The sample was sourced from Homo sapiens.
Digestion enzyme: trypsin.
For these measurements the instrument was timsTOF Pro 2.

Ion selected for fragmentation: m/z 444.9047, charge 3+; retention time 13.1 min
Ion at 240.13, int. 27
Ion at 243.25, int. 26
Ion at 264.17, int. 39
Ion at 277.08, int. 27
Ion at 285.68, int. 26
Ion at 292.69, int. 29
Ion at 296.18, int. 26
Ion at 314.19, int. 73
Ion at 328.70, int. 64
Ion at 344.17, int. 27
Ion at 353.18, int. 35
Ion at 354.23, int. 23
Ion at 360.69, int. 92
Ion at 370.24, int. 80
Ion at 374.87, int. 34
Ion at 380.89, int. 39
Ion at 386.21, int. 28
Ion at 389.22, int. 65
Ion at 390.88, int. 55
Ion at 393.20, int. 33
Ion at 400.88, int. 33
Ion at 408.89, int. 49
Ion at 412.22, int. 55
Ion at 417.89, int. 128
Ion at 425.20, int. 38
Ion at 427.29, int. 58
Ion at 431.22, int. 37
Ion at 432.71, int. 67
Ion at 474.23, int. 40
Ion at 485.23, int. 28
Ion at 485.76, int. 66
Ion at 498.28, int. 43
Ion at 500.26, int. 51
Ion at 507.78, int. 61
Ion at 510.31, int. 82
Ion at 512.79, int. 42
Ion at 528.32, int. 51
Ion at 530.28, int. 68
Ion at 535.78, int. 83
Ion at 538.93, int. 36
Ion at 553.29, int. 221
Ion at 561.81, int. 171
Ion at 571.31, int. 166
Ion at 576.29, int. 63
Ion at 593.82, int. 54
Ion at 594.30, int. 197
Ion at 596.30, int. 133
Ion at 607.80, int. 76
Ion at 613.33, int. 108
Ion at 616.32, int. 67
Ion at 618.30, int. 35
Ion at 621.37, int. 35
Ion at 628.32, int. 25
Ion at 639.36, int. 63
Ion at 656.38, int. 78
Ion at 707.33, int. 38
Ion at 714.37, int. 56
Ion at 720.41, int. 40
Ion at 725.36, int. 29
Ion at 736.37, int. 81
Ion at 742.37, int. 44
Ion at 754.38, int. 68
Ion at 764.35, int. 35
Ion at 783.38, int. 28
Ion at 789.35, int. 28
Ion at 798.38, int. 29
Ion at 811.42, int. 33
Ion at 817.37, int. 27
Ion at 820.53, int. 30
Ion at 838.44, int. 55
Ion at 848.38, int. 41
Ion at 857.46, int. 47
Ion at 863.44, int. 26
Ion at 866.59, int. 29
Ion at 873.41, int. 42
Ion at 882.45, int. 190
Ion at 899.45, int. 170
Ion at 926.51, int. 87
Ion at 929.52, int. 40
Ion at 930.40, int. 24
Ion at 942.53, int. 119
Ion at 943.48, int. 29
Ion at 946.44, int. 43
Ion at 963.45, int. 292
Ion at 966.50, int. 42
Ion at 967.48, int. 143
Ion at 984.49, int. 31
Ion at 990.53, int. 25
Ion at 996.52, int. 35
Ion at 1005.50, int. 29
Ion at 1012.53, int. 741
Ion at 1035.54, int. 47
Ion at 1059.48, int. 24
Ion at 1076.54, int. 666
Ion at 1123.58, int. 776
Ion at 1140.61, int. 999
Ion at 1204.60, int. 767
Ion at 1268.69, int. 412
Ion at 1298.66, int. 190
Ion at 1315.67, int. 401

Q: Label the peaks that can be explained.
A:
| m/z | ion |
|---|---|
| 1140.61 | y9-CH4SO |
| 1204.60 | y9 |
| 1076.54 | y8 |
| 963.45 | y7 |
| 594.30 | y9-NH3++ |
| 596.30 | b5-NH3 |
| 613.33 | b5 |
| 360.69 | y5++ |
| 370.24 | b3 |
| 656.38 | y5-CH4SO |
| 314.19 | y2-NH3 |
| 714.37 | a6 |
| 742.37 | b6 |
| 946.44 | y7-NH3 |
| 485.23 | int(QLQD) |
| 240.13 | b2-NH3 |

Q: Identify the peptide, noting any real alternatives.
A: KQLQDEM(+15.99)LRR
Chance of being right: 0.99

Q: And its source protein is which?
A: Prelamin-A/C (LMNA, P02545), residues 181 to 190.

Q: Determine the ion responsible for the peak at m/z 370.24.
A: m/z 370.24 is identified as b3, representing the first 3 residues (KQL), charge 1+.

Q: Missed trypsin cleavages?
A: Missed after K1 and R9; count 2.